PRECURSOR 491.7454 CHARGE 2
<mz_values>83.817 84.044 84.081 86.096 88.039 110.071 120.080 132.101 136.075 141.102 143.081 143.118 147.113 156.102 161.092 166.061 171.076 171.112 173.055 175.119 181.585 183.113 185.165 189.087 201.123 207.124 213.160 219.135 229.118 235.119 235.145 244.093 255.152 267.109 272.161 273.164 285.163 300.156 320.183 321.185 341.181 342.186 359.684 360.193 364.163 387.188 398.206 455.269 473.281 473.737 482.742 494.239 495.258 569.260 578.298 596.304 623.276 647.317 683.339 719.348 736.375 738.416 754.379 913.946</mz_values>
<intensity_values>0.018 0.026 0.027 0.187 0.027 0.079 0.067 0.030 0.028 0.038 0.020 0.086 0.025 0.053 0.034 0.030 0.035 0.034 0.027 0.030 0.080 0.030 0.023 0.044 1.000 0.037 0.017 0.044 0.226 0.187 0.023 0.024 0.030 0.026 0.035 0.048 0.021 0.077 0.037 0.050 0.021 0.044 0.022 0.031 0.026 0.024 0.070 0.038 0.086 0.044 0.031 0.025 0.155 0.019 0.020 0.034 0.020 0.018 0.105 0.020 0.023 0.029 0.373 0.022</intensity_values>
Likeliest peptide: DIASTPHEL
Estimated probability: 99%
Next best: none found
Mods: none; Formula: C42H67N11O16; Calculated mass: 981.4767 Da; Error: -0.5 ppm; Explained intensity: 68%; Cleavages seen: 6 of 8; Protein match: Collagen alpha-2(VI) chain (COL6A2, P12110); Taxon: Homo sapiens; Specificity: one end was not made by the enzyme
Peak annotations: 201.123 = a2, 754.379 = y7, 229.118 = b2, 86.096 = immonium L/I, 235.119 = internal-PH, 495.258 = y4, 683.339 = y6, 110.071 = immonium H, 300.156 = b3, 398.206 = y3, 189.087 = internal-ST, 207.124 = internal-PH-CO, 272.161 = a3, 171.076 = internal-ST-H2O, 596.304 = y5, 161.092 = internal-ST-CO, 482.742 = prec-H2O 2+, 132.101 = y1, 88.039 = a1, 84.044 = immonium E-H2O, 267.109 = internal-HE, 364.163 = internal-PHE, 387.188 = b4, 736.375 = y7-H2O, 578.298 = y5-H2O

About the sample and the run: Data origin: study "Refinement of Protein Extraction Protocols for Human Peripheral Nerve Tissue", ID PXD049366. Sample: Homo sapiens. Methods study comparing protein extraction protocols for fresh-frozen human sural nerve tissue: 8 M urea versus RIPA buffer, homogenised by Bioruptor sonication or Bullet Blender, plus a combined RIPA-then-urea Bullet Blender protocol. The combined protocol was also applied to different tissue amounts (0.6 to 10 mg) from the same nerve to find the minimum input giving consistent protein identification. Recorded for this sample: material: sural nerve tissue, fresh frozen; extract: RIPA buffer then 8 M urea, Bullet Blender; dose: 10000 µg tissue. Digestion enzyme: trypsin. Spectra were recorded on Orbitrap Eclipse using HCD fragmentation.